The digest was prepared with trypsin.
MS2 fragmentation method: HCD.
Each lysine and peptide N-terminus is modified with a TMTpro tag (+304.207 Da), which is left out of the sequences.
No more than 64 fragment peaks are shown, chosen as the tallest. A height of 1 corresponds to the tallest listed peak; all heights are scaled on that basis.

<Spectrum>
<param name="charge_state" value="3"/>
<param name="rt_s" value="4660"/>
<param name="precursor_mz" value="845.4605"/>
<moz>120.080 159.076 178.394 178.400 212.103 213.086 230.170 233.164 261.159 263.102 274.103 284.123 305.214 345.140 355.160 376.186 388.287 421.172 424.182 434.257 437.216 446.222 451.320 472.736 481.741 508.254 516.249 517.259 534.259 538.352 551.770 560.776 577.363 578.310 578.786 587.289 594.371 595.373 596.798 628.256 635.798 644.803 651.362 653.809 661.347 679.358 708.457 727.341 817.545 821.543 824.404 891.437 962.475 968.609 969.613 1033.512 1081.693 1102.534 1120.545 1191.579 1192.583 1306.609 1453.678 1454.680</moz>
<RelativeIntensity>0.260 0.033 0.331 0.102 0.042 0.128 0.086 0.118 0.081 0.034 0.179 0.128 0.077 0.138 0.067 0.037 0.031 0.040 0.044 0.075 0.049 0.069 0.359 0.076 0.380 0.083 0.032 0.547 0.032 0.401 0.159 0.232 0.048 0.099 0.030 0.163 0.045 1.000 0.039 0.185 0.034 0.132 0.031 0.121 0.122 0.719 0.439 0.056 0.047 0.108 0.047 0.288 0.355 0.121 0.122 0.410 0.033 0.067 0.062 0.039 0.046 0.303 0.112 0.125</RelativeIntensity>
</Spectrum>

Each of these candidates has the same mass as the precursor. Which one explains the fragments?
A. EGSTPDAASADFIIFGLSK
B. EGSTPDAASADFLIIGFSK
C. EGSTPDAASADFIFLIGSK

Candidate C.

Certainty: 99%
Fragment assignments: Imm-F = 120.080; internal AS = 159.076; internal PD = 213.086; internal FI-CO = 233.164; internal FI = 261.159; internal DF = 263.102; internal SAD = 274.103; internal PDA = 284.123; tag ion = 305.214; internal DAAS = 345.140; internal PDAA = 355.160; internal DFI = 376.186; internal SADF = 421.172; b_1 = 434.257; y_1 = 451.320; y_2 = 538.352; y_3-H2O = 577.363; b_3 = 578.310; y_3 = 595.373; a_4 = 651.362; b_4-H2O = 661.347; b_4 = 679.358; y_4 = 708.457; y_5 = 821.543; b_6 = 891.437; b_7 = 962.475; y_6 = 968.609; y_6 iso1 = 969.613; b_8 = 1033.512; y_7 = 1081.693; b_9-H2O = 1102.534; b_9 = 1120.545; b_10 = 1191.579; b_10 iso1 = 1192.583; b_11 = 1306.609; b_12 = 1453.678; b_12 iso1 = 1454.680